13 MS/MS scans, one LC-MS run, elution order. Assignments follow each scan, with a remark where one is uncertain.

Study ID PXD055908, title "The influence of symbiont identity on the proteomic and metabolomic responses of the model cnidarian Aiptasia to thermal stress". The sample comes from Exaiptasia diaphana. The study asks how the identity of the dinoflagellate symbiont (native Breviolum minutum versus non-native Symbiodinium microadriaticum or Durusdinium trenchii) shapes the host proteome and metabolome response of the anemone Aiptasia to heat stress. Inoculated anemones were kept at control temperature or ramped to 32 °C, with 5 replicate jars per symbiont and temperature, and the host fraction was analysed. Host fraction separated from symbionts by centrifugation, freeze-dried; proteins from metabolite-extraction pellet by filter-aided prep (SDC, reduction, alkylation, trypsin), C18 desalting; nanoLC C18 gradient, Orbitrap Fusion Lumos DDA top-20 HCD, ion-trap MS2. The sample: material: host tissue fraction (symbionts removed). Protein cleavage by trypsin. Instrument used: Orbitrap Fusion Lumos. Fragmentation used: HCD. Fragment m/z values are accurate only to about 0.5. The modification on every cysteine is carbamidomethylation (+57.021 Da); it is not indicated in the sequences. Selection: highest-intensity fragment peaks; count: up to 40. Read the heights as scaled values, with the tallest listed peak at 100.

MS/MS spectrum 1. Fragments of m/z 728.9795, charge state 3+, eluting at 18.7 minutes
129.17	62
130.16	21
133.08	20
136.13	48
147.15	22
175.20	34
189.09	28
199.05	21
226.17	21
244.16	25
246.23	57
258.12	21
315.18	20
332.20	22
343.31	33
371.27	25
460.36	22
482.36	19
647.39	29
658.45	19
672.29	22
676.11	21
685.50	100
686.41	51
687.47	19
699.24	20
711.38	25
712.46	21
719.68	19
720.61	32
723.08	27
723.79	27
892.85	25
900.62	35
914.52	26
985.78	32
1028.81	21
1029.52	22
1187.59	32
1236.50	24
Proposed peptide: ESGGYDRIDGDEDESAKDAR [0.60]
Ion assignments:
136.13: immonium Y
175.20: y_1
189.09: a_2
199.05: b_2-H2O
246.23: y_2
647.39: y_6
723.08: precursor-H2O^3
1028.81: y_19^2

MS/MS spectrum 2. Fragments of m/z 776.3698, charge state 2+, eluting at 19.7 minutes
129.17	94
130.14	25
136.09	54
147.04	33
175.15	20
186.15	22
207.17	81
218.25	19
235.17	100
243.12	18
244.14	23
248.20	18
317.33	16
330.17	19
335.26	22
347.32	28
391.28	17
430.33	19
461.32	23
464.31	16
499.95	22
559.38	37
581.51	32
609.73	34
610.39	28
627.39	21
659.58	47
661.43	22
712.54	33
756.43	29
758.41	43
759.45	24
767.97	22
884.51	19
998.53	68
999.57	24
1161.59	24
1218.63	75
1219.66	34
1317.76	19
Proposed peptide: AYVGYGGKEYESTK [0.99]
Ion assignments:
129.17: y_1-H2O
136.09: immonium Y
147.04: y_1
207.17: a_2
235.17: b_2
248.20: y_2
317.33: y_3-H2O
335.26: y_3
391.28: b_4
464.31: y_4
499.95: y_9^2
581.51: y_10^2
609.73: y_11^2 or b_11^2
627.39: y_5
659.58: y_12^2
756.43: y_6
884.51: y_7
998.53: y_9
999.57: y_9 13C
1161.59: y_10
1218.63: y_11
1219.66: y_11 13C
1317.76: y_12

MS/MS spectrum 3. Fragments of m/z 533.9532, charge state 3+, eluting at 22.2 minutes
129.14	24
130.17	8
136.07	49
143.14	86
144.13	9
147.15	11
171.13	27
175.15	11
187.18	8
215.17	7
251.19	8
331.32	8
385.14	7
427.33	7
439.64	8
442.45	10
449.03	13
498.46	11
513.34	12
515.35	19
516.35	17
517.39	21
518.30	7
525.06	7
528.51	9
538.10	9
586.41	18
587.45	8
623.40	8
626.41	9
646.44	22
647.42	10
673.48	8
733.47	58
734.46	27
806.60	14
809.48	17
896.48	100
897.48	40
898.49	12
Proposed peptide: RLDQLEADNKELR [0.75]; alternatively QQKLLQQSENDLR [0.05]
Ion assignments for the first candidate:
129.14: a_1
136.07: b_2^2
175.15: y_1
385.14: b_3
513.34: b_4
626.41: b_5

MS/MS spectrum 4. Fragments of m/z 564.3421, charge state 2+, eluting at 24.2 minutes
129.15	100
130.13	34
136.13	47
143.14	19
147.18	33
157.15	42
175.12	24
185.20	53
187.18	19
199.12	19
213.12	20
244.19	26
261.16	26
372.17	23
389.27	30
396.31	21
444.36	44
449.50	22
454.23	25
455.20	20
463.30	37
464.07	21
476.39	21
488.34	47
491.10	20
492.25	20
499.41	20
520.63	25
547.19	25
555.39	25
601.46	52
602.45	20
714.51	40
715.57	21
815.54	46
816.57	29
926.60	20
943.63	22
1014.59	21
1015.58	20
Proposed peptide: IAQTIIVQNK [0.99]
Ion assignments:
129.15: y_1-H2O
147.18: y_1
157.15: a_2
185.20: b_2
244.19: y_2-NH3
261.16: y_2
372.17: y_3-NH3
389.27: y_3
396.31: b_4-H2O
488.34: y_4
555.39: precursor-H2O^2
601.46: y_5
602.45: y_5 13C
714.51: y_6
715.57: y_6 13C
815.54: y_7
816.57: y_7 13C
926.60: y_8-NH3
943.63: y_8
1014.59: y_9

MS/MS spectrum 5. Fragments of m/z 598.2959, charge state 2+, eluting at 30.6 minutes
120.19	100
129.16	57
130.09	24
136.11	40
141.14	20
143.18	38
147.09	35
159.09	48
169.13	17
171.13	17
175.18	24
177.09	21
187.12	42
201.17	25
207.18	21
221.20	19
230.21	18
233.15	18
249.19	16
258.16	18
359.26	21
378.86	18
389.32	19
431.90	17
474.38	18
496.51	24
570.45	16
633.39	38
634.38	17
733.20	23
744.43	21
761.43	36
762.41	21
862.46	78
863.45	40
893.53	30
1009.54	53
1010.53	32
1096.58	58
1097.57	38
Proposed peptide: VSFTQDEIEK [0.99]
Ion assignments:
120.19: immonium F
129.16: y_1-H2O
147.09: y_1
159.09: a_2
169.13: b_2-H2O
187.12: b_2
258.16: y_2-H2O
389.32: y_3
431.90: y_7^2
496.51: y_8-H2O^2
633.39: y_5
634.38: y_5 13C
744.43: y_6-NH3
761.43: y_6
762.41: y_6 13C
862.46: y_7
863.45: y_7 13C
1009.54: y_8
1010.53: y_8 13C
1096.58: y_9
1097.57: y_9 13C

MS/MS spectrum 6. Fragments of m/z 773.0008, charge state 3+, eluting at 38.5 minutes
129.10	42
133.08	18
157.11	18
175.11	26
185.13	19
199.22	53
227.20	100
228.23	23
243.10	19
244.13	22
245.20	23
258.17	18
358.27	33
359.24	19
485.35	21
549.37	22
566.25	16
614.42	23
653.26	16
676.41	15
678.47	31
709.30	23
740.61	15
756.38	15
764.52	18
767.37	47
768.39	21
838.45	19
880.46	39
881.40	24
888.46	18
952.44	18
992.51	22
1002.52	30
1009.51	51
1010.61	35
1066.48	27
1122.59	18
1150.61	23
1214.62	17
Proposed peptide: KFESDCIELENNCENLM(ox)R [0.99]
Ion assignments:
157.11: y_1-H2O
175.11: y_1
258.17: b_2-H2O
549.37: y_4
678.47: y_5
740.61: b_12^2
838.45: y_6
880.46: b_7
881.40: b_7 13C
952.44: y_7
992.51: b_8-NH3
1009.51: b_8
1010.61: b_8 13C
1066.48: y_8
1122.59: b_9

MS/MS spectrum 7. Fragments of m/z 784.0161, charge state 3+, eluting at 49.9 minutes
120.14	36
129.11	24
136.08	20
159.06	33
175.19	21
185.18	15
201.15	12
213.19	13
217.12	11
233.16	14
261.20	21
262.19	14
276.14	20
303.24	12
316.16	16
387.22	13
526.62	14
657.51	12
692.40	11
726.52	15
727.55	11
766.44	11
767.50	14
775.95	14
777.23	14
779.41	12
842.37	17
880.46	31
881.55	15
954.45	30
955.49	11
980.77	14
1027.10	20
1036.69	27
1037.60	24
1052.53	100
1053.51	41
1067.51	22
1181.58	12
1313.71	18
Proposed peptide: FNENDCQEGGYGVTSFLEKR [0.99]
Ion assignments:
120.14: immonium F
136.08: immonium Y
175.19: y_1
303.24: y_2
657.51: y_12^2
692.40: y_5
779.41: y_6
880.46: y_7
881.55: y_7 13C
980.77: y_17^2
1036.69: y_9
1313.71: y_12

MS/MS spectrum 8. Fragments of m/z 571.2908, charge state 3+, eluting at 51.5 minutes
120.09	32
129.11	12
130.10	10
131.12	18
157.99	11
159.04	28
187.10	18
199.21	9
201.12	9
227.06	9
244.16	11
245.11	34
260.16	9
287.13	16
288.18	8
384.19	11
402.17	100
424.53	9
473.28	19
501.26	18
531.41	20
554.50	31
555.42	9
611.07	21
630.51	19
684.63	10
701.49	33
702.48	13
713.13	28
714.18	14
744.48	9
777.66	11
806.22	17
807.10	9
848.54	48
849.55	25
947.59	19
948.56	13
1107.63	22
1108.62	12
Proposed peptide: TGEGFLCVFAVNNRK [0.99]
Ion assignments:
120.09: immonium F
129.11: y_1-H2O
131.12: a_2
159.04: b_2
260.16: a_3
531.41: y_4
554.50: y_9^2
611.07: y_10^2
630.51: y_5
684.63: y_11^2
701.49: y_6
702.48: y_6 13C
713.13: y_12^2
777.66: y_13^2
806.22: y_14^2
848.54: y_7
849.55: y_7 13C
947.59: y_8
948.56: y_8 13C
1107.63: y_9
1108.62: y_9 13C

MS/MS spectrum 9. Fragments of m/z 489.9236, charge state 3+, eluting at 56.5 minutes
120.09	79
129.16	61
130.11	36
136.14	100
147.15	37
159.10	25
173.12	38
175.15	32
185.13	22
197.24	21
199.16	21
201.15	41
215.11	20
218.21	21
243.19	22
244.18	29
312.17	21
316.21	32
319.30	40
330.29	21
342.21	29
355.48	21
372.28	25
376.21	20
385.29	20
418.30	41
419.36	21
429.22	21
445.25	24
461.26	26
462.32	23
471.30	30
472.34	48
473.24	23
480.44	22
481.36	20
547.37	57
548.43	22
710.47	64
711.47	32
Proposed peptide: ISDLESLYEVTAK [0.99]
Ion assignments:
129.16: y_1-H2O
136.14: immonium Y
147.15: y_1
173.12: a_2
201.15: b_2
218.21: y_2
316.21: b_3
319.30: y_3
418.30: y_4
429.22: b_4
461.26: b_8^2
547.37: y_5
548.43: y_5 13C
710.47: y_6
711.47: y_6 13C

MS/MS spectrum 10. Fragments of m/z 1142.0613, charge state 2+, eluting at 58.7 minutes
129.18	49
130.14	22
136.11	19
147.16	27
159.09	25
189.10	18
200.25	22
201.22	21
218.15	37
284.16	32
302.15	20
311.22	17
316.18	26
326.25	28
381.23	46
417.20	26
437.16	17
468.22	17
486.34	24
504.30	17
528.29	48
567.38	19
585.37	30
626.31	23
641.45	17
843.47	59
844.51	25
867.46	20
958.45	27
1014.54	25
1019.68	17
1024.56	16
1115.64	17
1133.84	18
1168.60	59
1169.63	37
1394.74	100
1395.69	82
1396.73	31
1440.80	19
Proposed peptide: TSLDSVSAKPEPIDWEFYAK [0.99]
Ion assignments:
129.18: y_1-H2O
136.11: immonium Y
147.16: y_1
159.09: immonium W
189.10: b_2
200.25: y_2-H2O
218.15: y_2
284.16: b_3-H2O
302.15: b_3
381.23: y_3
417.20: b_4
486.34: b_5-H2O
504.30: b_5
528.29: y_4
585.37: b_6-H2O
843.47: y_6
844.51: y_6 13C
958.45: y_7
1115.64: b_11
1133.84: precursor-NH3^2
1168.60: y_9
1169.63: y_9 13C
1394.74: y_11
1395.69: y_11 13C
1440.80: b_14

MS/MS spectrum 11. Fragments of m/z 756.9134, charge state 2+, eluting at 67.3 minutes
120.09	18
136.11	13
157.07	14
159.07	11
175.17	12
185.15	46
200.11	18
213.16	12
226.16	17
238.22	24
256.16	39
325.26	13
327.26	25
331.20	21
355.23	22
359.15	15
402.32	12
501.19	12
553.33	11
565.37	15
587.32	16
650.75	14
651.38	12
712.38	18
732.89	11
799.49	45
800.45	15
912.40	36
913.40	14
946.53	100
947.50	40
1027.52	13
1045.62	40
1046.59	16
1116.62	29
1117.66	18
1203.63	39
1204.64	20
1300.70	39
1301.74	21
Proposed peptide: LVPSAVFSFYLNR [0.99]
Ion assignments:
120.09: immonium F
136.11: immonium Y
157.07: y_1-H2O
175.17: y_1
185.15: a_2
213.16: b_2
402.32: y_3
565.37: y_4
712.38: y_5
799.49: y_6
800.45: y_6 13C
946.53: y_7
947.50: y_7 13C
1027.52: y_8-H2O
1045.62: y_8
1046.59: y_8 13C
1116.62: y_9
1117.66: y_9 13C
1203.63: y_10
1204.64: y_10 13C
1300.70: y_11
1301.74: y_11 13C

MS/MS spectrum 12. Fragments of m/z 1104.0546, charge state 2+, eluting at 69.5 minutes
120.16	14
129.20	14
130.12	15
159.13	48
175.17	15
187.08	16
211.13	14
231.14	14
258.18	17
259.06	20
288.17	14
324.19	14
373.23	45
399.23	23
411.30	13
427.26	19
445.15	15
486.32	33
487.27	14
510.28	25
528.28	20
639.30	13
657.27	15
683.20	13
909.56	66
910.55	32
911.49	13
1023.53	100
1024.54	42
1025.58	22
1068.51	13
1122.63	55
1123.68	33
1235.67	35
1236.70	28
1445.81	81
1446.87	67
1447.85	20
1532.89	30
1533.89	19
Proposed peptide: EEWTESPLLVNPYYLPTR [0.99]
Ion assignments:
159.13: immonium W
175.17: y_1
231.14: a_2
258.18: y_2-H2O
259.06: b_2
373.23: y_3
427.26: b_3-H2O
445.15: b_3
486.32: y_4
487.27: y_4 13C
528.28: b_4-H2O
657.27: b_5-H2O
909.56: y_7
910.55: y_7 13C
1023.53: y_8
1024.54: y_8 13C
1068.51: b_9-NH3
1122.63: y_9
1123.68: y_9 13C
1235.67: y_10
1236.70: y_10 13C
1445.81: y_12
1446.87: y_12 13C
1532.89: y_13
1533.89: y_13 13C

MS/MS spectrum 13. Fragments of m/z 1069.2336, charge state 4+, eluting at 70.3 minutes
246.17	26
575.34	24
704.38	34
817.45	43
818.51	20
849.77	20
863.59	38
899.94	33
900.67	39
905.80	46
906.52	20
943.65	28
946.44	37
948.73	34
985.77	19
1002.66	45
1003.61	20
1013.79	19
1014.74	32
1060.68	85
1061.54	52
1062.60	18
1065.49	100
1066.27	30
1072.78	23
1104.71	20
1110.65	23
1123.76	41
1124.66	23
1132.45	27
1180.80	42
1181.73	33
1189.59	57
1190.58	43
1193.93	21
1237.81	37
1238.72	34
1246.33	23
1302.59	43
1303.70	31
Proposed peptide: (pyro)-QYNDANTRADEAQQHYDEINNKLQELENELEEAEAR [0.99]
Ion assignments:
246.17: y_2
575.34: y_5
704.38: y_6
817.45: y_7
818.51: y_7 13C
863.59: b_15^2
905.80: b_23^3
946.44: y_8 or b_8
948.73: b_24^3
1002.66: b_17^2
1060.68: y_9
1061.54: y_9 13C
1110.65: y_28^3 or b_28^3
1123.76: b_19^2
1132.45: b_10
1180.80: b_20^2
1189.59: y_10
1190.58: y_10 13C
1193.93: y_20^2
1237.81: b_21^2
1302.59: y_11
1303.70: y_11 13C